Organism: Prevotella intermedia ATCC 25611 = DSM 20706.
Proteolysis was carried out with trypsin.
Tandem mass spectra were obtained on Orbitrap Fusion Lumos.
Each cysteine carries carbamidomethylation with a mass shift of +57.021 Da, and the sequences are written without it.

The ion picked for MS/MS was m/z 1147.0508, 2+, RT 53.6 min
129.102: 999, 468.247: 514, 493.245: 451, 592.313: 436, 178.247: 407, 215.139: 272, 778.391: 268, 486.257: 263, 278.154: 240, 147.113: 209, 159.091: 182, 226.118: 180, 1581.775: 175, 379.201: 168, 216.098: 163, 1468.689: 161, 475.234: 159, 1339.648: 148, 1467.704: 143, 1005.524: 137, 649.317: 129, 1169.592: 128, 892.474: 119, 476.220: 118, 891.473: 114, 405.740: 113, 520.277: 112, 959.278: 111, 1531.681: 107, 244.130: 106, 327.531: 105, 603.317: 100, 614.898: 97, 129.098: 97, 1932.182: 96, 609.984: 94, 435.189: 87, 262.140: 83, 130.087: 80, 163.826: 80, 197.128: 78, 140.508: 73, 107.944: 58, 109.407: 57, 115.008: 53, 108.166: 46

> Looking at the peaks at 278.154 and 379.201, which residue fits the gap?
Gap: 101.047 | Match: threonine (T) | Residue mass: 101.048

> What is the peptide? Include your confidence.
- EIKDYLEM(ox)SYNLWVNTMK: 99%

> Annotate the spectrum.
129.102: y_1-H2O, 468.247: b_4-H2O, 493.245: y_4, 592.313: y_5, 215.139: a_2, 778.391: y_6, 486.257: b_4, 278.154: y_2, 147.113: y_1, 159.091: imm(W), 379.201: y_3, 216.098: internal-NT, 475.234: y_4-H2O, 1005.524: y_8, 649.317: b_5, 892.474: y_7 13C, 476.220: y_4-NH3, 891.473: y_7, 520.277: internal-IKDY, 1531.681: y_12, 244.130: internal-KD, 130.087: y_1-NH3

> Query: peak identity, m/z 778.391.
Assignment for m/z 778.391: y_6, i.e. the last 6 residues (WVNTMK), charge 1+.

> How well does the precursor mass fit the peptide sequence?
The error is +2.8 ppm relative to the theoretical m/z of 1147.0476.

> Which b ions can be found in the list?
b4 and b5.